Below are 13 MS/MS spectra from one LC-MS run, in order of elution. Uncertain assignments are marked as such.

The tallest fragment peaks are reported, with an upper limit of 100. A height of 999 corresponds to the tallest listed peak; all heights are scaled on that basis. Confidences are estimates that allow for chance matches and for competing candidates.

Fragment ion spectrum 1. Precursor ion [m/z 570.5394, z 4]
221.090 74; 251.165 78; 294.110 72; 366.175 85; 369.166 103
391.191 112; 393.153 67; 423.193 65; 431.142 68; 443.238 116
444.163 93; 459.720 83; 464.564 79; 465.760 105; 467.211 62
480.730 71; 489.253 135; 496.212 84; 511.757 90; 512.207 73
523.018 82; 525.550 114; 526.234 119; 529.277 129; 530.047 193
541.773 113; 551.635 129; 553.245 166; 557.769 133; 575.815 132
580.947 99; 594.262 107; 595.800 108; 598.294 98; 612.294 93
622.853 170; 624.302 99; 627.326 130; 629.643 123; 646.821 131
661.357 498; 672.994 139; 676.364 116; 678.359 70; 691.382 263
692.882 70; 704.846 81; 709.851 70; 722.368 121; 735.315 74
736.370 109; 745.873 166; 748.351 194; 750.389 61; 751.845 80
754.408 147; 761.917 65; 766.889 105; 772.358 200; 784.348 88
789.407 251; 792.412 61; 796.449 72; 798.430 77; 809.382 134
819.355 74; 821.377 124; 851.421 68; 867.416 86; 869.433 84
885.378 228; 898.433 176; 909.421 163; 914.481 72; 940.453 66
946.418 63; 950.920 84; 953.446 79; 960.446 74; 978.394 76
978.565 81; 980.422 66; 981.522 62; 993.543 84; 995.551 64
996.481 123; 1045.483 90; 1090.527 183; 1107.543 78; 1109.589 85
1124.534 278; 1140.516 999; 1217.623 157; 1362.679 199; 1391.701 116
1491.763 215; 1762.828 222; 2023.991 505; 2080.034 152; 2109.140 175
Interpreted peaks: 366.18 -> b3 | 464.56 -> b11^3 | 661.36 -> y6 | 745.87 -> b12^2 | 789.41 -> y7 | 851.42 -> b14-H2O^2 | 1090.53 -> y18^2 | 1391.70 -> b11 | 1491.76 -> y13-H2O
Rank 1: VHEM[+15.9949]EKEHLNKVQTANEVK
ID confidence: fairly high
Organism: Homo sapiens
Measured neutral mass: 2278.128 Da

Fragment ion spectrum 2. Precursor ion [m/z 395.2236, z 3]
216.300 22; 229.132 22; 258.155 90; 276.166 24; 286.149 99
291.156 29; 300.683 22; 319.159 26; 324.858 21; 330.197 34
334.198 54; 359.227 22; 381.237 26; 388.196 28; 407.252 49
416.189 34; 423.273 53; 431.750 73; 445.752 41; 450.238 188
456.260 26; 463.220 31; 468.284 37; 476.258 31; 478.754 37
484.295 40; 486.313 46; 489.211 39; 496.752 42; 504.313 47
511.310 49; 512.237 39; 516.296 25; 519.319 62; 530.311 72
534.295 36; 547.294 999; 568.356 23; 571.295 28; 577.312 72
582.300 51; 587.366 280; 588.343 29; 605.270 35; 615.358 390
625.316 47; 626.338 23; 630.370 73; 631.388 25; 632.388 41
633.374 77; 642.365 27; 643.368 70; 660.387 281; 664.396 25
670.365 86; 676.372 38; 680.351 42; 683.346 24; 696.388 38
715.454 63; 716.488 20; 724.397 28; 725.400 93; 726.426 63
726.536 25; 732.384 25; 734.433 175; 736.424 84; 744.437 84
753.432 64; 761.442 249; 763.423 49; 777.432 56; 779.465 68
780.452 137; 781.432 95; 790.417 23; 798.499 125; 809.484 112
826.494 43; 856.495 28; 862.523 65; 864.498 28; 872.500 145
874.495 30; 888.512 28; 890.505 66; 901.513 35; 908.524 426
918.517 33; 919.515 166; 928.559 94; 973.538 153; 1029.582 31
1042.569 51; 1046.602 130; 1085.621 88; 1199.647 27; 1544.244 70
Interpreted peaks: 381.24 -> y6^2 | 445.75 -> b7^2 | 504.31 -> y4 | 680.35 -> b5 | 744.44 -> y6-NH3 | 826.49 -> b7-CH4SO | 890.51 -> b7 | 908.52 -> y7
Rank 1: M[+15.9949]KFTRPLFK
ID confidence: fairly high
Organism: Homo sapiens
Measured neutral mass: 1182.649 Da

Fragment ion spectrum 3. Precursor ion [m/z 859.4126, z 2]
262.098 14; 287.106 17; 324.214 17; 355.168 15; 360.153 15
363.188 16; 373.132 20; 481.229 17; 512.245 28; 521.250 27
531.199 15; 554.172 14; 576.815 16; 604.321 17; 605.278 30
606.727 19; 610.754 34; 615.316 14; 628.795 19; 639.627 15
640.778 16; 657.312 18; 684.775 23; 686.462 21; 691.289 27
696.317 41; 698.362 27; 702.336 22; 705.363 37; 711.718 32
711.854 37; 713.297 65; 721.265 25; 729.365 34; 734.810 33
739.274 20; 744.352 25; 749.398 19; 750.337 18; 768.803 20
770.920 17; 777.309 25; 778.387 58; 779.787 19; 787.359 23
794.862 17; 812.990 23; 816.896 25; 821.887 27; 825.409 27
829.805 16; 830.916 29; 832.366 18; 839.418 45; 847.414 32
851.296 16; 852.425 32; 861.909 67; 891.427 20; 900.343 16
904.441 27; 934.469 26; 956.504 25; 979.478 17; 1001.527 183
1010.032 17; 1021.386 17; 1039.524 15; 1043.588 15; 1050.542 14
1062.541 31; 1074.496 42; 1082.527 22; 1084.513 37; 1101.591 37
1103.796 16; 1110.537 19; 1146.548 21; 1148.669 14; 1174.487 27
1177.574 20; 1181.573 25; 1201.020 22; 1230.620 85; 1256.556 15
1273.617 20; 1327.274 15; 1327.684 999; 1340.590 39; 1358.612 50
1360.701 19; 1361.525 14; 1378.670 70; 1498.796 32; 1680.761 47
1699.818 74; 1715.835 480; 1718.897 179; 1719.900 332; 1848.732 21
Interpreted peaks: 363.19 -> y3 | 373.13 -> b4-H2O | 521.25 -> y5 | 705.36 -> y7 | 713.30 -> b8 | 934.47 -> y10 | 1062.54 -> y12 | 1230.62 -> y14 | 1327.68 -> y15
Rank 1: [+42.0106]-SSSSPPAGAASAAISASEK
ID confidence: fairly high
Organism: Homo sapiens
Measured neutral mass: 1716.811 Da

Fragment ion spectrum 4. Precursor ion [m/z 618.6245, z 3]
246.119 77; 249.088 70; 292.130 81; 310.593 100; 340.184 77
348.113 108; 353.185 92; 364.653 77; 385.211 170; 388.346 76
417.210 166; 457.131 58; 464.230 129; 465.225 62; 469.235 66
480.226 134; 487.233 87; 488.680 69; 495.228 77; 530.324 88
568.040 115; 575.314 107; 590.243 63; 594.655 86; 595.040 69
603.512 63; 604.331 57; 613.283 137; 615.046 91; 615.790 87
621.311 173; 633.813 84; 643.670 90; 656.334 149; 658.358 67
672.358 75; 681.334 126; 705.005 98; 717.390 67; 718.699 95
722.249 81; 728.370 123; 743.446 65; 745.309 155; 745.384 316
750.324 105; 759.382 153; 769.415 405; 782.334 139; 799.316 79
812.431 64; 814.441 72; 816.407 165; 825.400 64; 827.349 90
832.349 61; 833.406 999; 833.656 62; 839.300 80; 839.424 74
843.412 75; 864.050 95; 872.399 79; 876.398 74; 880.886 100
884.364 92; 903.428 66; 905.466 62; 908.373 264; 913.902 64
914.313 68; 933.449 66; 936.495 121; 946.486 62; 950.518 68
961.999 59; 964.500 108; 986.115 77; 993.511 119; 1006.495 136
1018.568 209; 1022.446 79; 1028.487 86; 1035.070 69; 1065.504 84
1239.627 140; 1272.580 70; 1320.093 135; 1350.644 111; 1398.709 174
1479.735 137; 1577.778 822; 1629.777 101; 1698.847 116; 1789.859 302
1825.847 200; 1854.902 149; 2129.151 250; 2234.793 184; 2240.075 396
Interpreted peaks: 249.09 -> a2 | 340.18 -> internal-LPE | 364.65 -> b6-NH3^2 | 417.21 -> y7^2 | 465.23 -> y8-NH3^2 | 469.24 -> internal-PENK | 745.31 -> b6 | 745.38 -> internal-PENKYL | 833.41 -> y7 | 908.37 -> b7 | 946.49 -> y8 | 1577.78 -> y13
Rank 1: M[+15.9949]EPENKYLPELM[+15.9949]AEK
ID confidence: fairly high
Organism: Homo sapiens
Measured neutral mass: 1852.852 Da

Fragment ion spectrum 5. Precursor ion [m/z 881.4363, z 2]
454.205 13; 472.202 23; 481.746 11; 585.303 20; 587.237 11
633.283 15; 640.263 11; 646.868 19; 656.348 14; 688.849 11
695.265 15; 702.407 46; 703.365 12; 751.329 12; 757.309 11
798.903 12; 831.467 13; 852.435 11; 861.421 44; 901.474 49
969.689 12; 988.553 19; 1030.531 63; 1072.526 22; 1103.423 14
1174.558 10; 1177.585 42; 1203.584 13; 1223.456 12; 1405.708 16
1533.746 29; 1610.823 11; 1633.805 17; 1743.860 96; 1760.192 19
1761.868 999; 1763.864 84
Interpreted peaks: 472.20 -> b4 | 703.37 -> y12^2 | 901.47 -> y8 | 1030.53 -> y9 | 1177.59 -> y10 | 1405.71 -> y12 | 1533.75 -> y13 | 1761.87 -> precursor
Rank 1: EVQDLFEAQGNDRLK
ID confidence: fairly high
Organism: Homo sapiens
Measured neutral mass: 1760.858 Da

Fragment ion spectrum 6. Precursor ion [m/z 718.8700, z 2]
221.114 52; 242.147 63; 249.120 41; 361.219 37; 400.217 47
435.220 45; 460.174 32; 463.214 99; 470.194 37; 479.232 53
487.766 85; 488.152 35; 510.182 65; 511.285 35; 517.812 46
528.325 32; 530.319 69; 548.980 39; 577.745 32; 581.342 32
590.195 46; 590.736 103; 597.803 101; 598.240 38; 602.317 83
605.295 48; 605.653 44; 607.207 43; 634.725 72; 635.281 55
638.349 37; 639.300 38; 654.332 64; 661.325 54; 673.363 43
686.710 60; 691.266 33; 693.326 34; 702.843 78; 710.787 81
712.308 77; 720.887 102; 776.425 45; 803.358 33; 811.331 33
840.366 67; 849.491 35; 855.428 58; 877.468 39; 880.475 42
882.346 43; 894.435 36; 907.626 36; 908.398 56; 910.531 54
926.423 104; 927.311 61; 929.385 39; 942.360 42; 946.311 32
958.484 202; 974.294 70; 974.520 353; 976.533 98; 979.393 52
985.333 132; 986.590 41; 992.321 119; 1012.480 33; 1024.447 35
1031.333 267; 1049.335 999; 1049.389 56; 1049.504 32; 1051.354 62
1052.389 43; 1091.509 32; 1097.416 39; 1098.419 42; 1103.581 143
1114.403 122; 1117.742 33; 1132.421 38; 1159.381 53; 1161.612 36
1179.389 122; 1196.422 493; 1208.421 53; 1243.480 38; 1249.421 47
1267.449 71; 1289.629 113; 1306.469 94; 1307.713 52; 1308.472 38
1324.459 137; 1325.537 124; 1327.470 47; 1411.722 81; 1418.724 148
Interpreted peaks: 435.22 -> a4 | 463.21 -> b4 | 487.77 -> y9^2 | 530.32 -> y5 | 661.33 -> b6 | 776.43 -> y7 | 877.47 -> y8 | 910.53 -> y9-CH4SO | 974.52 -> y9 | 1103.58 -> y10
Rank 1: YGIEPTM[+15.9949]VVQGVK
ID confidence: fairly high
Organism: Homo sapiens
Measured neutral mass: 1435.725 Da

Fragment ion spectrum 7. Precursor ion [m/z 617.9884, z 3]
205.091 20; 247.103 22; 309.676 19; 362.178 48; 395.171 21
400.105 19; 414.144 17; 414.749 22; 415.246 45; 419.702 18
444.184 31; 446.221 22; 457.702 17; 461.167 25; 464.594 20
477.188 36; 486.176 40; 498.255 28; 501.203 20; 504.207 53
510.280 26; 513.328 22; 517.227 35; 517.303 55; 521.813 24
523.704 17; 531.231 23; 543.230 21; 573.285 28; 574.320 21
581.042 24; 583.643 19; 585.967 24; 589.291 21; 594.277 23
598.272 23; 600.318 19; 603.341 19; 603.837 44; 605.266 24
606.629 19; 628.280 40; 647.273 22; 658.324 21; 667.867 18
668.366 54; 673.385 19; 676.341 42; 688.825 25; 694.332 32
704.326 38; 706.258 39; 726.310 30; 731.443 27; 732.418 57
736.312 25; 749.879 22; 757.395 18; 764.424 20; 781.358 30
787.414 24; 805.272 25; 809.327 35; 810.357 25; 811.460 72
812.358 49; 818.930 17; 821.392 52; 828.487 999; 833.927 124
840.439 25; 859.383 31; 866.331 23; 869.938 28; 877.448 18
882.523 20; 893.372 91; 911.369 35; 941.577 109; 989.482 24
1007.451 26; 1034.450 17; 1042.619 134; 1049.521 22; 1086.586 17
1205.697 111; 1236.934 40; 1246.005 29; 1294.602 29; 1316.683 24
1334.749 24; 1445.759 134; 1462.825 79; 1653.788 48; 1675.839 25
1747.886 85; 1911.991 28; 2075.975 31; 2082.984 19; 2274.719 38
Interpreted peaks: 309.68 -> y5^2 | 414.75 -> y7^2 | 501.20 -> b5-NH3 | 517.30 -> y4 | 521.81 -> y9^2 | 603.34 -> y10^2 | 647.27 -> b6 | 667.87 -> y11^2 | 731.44 -> y6 | 810.36 -> b7 | 811.46 -> y7-NH3 | 828.49 -> y7 | 833.93 -> y14^2 | 893.37 -> b8-H2O | 911.37 -> b8 | 941.58 -> y8 | 1007.45 -> b9-NH3 | 1042.62 -> y9 | 1205.70 -> y10 | 1334.75 -> y11 | 1445.76 -> y12-NH3
Rank 1: NAGFQEYTIPITVKDR
ID confidence: high
Organism: Homo sapiens
Measured neutral mass: 1850.943 Da

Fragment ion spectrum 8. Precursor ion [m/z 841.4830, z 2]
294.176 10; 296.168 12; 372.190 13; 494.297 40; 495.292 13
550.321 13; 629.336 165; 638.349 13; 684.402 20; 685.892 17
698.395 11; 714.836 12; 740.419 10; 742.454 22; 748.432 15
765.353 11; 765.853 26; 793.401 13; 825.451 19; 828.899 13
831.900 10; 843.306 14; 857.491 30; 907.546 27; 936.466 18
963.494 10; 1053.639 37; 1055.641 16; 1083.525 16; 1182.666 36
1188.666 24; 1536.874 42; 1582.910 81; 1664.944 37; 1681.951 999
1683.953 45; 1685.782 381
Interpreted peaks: 294.18 -> y2 | 372.19 -> b4 | 494.30 -> y4 | 629.34 -> b6 | 638.35 -> b12^2 | 684.40 -> y12^2 | 685.89 -> b13-H2O^2 | 748.43 -> y13^2 | 825.45 -> b8 | 1053.64 -> y9 | 1182.67 -> y10 | 1188.67 -> b11 | 1582.91 -> y14 | 1681.95 -> precursor
Rank 1: VSQGKEPVHLLSLFK
ID confidence: high
Organism: Homo sapiens
Measured neutral mass: 1680.951 Da

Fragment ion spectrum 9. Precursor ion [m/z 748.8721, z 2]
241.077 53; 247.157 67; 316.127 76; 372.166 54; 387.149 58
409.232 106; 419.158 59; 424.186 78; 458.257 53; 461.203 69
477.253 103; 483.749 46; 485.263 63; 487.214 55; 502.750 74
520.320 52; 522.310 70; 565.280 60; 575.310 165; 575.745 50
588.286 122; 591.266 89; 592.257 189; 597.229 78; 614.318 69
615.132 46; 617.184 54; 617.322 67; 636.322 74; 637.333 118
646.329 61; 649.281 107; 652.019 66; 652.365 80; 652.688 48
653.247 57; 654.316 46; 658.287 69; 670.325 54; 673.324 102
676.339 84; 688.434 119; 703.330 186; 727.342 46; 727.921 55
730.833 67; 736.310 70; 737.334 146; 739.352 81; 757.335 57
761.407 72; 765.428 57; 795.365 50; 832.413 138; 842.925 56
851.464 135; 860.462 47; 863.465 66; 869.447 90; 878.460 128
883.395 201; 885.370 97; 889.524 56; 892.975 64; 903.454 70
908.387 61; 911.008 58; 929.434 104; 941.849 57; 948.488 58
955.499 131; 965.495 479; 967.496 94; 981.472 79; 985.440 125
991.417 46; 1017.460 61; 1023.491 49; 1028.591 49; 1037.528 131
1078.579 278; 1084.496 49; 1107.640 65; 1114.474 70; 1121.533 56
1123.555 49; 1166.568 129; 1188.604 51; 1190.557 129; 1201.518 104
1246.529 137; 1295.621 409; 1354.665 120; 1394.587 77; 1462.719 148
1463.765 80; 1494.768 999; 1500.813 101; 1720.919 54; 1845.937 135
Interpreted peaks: 419.16 -> b4 | 522.31 -> y4 | 637.33 -> y5 | 860.46 -> y7-H2O | 878.46 -> y7 | 948.49 -> y8-NH3 | 965.50 -> y8 | 1078.58 -> y9 | 1354.67 -> y11
Rank 1: AAEM[+15.9949]LSQLDLFSR
ID confidence: fairly high
Organism: Homo sapiens
Measured neutral mass: 1495.730 Da

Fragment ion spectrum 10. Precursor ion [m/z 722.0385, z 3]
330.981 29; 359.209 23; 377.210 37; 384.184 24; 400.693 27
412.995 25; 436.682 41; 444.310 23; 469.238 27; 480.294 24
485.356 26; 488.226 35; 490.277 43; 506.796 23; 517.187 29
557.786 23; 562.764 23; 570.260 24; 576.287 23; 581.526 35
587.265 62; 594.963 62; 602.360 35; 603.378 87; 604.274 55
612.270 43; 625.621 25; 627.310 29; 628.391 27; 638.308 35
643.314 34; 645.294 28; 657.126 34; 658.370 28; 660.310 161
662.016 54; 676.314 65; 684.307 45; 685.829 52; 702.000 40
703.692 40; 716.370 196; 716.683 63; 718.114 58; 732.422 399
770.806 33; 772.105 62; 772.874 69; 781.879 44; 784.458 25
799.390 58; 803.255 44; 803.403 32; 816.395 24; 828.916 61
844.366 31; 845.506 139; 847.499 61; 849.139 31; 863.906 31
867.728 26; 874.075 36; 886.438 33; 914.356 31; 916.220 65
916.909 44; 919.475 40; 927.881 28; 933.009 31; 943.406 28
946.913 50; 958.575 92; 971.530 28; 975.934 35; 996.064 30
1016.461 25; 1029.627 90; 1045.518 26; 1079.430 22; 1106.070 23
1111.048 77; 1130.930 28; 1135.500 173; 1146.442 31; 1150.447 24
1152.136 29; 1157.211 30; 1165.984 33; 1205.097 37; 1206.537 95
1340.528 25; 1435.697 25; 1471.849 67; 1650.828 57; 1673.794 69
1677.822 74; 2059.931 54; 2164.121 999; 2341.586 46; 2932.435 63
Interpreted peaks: 377.21 -> y3 | 603.38 -> y5 | 660.31 -> b13^2 | 716.37 -> precursor-NH3^3 | 732.42 -> y6 | 828.92 -> b16-H2O^2 | 845.51 -> y7 | 1029.63 -> y9 | 1135.50 -> b11 | 1206.54 -> b12 | 2164.12 -> precursor
Rank 1: KSM[+15.9949]KGAGTNEDALIEILTTR
ID confidence: fairly high
Organism: Homo sapiens
Measured neutral mass: 2163.094 Da

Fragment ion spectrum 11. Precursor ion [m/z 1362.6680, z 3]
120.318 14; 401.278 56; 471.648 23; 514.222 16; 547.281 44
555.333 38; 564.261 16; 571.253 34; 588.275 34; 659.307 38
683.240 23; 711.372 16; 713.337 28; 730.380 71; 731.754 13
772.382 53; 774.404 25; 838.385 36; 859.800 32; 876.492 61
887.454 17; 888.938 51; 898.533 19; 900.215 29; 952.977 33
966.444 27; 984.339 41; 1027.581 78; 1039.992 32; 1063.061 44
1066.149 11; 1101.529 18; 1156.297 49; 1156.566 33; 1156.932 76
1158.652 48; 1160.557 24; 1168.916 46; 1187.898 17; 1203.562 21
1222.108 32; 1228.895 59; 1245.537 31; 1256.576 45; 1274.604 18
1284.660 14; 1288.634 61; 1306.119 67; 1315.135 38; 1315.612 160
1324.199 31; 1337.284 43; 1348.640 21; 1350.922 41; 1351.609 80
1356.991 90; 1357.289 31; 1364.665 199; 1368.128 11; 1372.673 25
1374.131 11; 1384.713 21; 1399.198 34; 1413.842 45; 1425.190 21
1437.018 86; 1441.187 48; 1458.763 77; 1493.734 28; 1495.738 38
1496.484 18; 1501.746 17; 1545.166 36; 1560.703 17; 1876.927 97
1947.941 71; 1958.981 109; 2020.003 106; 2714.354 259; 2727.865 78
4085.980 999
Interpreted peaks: 401.28 -> y3 | 571.25 -> b5-NH3 | 588.28 -> b5 | 659.31 -> b6 | 772.38 -> b7 | 898.53 -> y7 | 1027.58 -> y8 | 1101.53 -> b10 | 1256.58 -> b12-NH3 | 1348.64 -> y22-H2O^2 | 1356.99 -> precursor-NH3^3 | 1372.67 -> b13 | 1458.76 -> y12 | 2020.00 -> y17 | 2714.35 -> y22 | 4085.98 -> precursor
Rank 1: QQIM[+15.9949]AALNSQTAVQFQQYAAQQYPGNYEQQQILIR
ID confidence: low
Measured neutral mass: 4084.982 Da

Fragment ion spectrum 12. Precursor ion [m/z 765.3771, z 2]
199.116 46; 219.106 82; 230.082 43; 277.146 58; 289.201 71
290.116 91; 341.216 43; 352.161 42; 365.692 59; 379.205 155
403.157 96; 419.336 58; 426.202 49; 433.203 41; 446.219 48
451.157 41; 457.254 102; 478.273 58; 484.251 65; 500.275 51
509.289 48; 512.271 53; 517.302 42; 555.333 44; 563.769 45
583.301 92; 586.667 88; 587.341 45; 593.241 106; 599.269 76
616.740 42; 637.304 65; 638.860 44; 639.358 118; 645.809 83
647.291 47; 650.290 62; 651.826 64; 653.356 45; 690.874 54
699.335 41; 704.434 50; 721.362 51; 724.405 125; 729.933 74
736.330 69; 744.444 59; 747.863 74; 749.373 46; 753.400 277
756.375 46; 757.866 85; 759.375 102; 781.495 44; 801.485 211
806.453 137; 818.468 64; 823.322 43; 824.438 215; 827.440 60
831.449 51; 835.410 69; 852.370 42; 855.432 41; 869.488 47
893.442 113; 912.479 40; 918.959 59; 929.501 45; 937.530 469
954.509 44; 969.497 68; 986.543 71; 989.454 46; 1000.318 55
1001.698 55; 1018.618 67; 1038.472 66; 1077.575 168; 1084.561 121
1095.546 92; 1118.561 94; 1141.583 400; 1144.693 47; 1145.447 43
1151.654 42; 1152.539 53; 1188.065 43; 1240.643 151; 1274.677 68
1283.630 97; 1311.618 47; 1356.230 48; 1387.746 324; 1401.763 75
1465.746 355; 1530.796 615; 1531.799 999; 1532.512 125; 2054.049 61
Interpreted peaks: 290.12 -> b3 | 379.21 -> y3 | 593.24 -> b6 | 639.36 -> y5 | 753.40 -> y6 | 756.38 -> precursor-H2O^2 | 824.44 -> y7 | 937.53 -> y8 | 1038.47 -> b10 | 1077.58 -> y10-CH4SO | 1084.56 -> y9 | 1141.58 -> y10 | 1240.64 -> y11
Rank 1: AAM[+15.9949]VGM[+15.9949]LANFLGFR
ID confidence: high
Organism: Homo sapiens
Measured neutral mass: 1528.740 Da

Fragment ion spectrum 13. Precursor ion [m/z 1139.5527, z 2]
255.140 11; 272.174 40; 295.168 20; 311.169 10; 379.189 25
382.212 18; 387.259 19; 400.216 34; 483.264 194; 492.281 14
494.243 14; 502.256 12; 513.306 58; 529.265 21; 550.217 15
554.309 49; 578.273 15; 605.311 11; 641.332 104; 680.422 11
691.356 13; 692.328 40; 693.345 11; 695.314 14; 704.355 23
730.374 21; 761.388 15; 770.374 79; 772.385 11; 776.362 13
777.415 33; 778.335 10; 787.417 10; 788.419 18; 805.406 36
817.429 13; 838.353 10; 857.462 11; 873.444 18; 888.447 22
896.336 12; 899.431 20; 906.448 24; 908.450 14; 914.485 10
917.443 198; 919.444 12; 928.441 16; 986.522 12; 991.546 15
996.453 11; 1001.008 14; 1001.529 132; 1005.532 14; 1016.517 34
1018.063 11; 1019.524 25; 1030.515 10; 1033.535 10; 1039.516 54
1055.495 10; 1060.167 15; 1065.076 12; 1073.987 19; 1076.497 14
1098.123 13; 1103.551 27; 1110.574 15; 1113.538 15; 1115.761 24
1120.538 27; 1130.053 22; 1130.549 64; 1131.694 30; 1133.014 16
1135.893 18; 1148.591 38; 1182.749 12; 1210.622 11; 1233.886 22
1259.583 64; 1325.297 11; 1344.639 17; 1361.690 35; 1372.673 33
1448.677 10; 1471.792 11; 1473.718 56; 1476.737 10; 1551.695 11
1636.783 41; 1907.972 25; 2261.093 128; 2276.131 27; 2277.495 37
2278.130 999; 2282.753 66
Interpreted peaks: 255.14 -> y2-NH3 | 272.17 -> y2 | 311.17 -> b4-H2O | 382.21 -> b5-H2O | 400.22 -> b5 | 483.26 -> y4 | 513.31 -> b6 | 554.31 -> y5 | 641.33 -> y6 | 770.37 -> y7 | 805.41 -> b8 | 888.45 -> b9-H2O | 899.43 -> y8-H2O | 906.45 -> b9 | 917.44 -> y8 | 1001.53 -> b10-H2O | 1016.52 -> y9 | 1019.52 -> b10 | 1113.54 -> y10-NH3 | 1130.55 -> y10 | 1148.59 -> b11 | 1259.58 -> y11 | 1344.64 -> b13-NH3 | 1361.69 -> b13 | 1372.67 -> y12 | 1473.72 -> y13 | 1636.78 -> y14 | 2278.13 -> precursor
Rank 1: ALGSAIEYTIENVFESAPNPR
ID confidence: fairly high
Organism: Homo sapiens
Measured neutral mass: 2277.091 Da

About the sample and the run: Sample from Homo sapiens. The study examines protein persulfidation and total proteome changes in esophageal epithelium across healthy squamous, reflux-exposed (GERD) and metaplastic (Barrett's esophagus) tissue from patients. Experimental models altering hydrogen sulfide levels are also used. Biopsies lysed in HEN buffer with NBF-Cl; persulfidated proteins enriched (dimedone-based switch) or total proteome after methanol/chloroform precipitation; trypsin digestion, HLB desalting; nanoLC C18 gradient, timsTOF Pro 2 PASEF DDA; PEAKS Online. The sample: material: esophageal biopsy. Proteolytic enzyme: trypsin. Instrument of acquisition: timsTOF Pro 2.